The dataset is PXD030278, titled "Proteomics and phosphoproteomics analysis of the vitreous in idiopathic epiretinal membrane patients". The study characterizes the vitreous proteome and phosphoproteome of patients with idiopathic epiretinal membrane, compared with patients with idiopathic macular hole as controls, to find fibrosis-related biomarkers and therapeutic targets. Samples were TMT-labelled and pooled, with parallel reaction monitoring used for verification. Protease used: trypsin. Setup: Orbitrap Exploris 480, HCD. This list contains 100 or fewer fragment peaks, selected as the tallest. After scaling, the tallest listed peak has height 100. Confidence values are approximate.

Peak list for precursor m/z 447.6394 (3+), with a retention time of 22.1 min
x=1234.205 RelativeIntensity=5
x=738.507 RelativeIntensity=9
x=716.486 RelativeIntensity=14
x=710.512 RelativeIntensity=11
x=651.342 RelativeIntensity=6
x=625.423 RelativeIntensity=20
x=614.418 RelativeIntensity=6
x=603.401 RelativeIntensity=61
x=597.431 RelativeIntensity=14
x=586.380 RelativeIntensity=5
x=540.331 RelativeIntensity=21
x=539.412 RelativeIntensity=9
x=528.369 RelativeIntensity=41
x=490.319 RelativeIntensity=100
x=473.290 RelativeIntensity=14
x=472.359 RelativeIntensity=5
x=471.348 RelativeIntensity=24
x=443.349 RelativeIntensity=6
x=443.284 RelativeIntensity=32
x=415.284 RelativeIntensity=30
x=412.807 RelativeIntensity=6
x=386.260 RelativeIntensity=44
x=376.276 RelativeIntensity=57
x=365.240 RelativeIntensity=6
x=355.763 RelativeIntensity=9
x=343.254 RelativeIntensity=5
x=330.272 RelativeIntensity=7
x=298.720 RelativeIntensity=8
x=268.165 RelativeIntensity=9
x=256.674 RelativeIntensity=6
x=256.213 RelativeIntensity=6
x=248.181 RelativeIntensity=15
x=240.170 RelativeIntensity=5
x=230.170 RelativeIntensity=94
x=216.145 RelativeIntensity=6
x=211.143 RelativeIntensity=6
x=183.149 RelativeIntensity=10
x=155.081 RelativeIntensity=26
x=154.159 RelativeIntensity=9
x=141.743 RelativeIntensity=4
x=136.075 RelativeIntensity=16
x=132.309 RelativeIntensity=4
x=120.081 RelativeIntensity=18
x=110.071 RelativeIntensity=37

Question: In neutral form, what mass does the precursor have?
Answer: 1339.896 Da. Working: subtract the proton mass 1.00728 from the m/z, then multiply by 3.

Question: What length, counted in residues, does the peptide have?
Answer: The peptide has 8 residues.

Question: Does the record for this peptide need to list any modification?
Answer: Yes, this peptide has a TMT 6/10/11-plex tag on K2 and a TMT 6/10/11-plex tag on K8.

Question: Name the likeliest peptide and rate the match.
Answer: LK(+229.16)GPLLNK(+229.16)
Match confidence: high
Alternatives: none in contention

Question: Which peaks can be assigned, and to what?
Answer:
490.32,y(2)
230.17,whole tag
603.40,y(3)
376.28,y(1)
528.37,b(3)
415.28,internal K(+229.16)G
155.08,internal GP
471.35,b(2)
625.42,b(4)
716.49,y(4)
473.29,y(2)-NH3
597.43,a(4)
710.51,a(5)
183.15,internal PL-CO
268.17,internal GPL
738.51,b(5)
443.35,a(2)
211.14,internal PL
614.42,y(7) 2+
586.38,y(3)-NH3

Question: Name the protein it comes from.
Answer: Complement C3 (C3, P01024), residues 1202 to 1209.

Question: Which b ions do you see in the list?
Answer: b2, b3, b4 and b5.

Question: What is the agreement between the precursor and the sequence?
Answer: Computed m/z 447.6392, giving +0.5 ppm error.

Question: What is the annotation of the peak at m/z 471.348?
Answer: The peak at m/z 471.348 is b(2): the first 2 residues (LK), charge 1+.